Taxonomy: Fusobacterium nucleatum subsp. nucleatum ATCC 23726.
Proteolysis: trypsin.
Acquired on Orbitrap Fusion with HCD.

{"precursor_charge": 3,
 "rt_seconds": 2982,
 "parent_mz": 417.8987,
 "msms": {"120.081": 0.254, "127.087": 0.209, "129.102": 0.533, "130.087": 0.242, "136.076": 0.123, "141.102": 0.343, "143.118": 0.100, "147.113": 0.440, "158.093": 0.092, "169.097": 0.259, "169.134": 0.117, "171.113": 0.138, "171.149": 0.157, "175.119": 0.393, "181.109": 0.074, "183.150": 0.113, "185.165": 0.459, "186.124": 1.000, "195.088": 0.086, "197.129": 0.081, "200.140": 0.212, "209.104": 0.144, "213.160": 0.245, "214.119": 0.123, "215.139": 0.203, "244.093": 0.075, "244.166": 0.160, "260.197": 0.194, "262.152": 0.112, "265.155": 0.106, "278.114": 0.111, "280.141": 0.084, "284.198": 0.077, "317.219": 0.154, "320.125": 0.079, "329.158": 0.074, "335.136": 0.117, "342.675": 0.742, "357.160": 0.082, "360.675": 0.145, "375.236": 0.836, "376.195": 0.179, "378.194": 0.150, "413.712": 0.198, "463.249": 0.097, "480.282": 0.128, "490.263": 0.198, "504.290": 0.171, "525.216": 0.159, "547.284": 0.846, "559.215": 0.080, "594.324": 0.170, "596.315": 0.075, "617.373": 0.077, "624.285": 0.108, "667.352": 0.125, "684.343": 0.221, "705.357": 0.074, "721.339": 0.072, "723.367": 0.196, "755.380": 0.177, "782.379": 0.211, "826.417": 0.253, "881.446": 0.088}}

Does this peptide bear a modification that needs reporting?
Yes; deamidation on N9.

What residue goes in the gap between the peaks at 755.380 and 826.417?
Gap 71.037: alanine (A), residue mass 71.037.

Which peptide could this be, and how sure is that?
NVIVAAHGN[Deamidated]SLR 0.99

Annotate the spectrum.
| m/z | ion |
|---|---|
| 143.118 | internal-VA-28 |
| 158.093 | y1-17 |
| 171.113 | internal-VA |
| 175.119 | y1 |
| 181.109 | internal-AH-28 |
| 185.165 | internal-VI-28 |
| 186.124 | a2 |
| 195.088 | internal-HG |
| 209.104 | internal-AH |
| 213.160 | internal-VI |
| 214.119 | b2 |
| 280.141 | internal-AAH |
| 284.198 | internal-IVA |
| 342.675 | y6^2+ |
| 375.236 | y3 |
| 378.194 | y7^2+ |
| 413.712 | y8^2+ |
| 463.249 | y9^2+ |
| 480.282 | b5-17 |
| 490.263 | y4 |
| 547.284 | y5 |
| 684.343 | y6 |
| 755.380 | y7 |
| 826.417 | y8 |

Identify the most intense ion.
m/z 186.124 represents a2, namely the first 2 residues (NV), charge 1+, minus CO.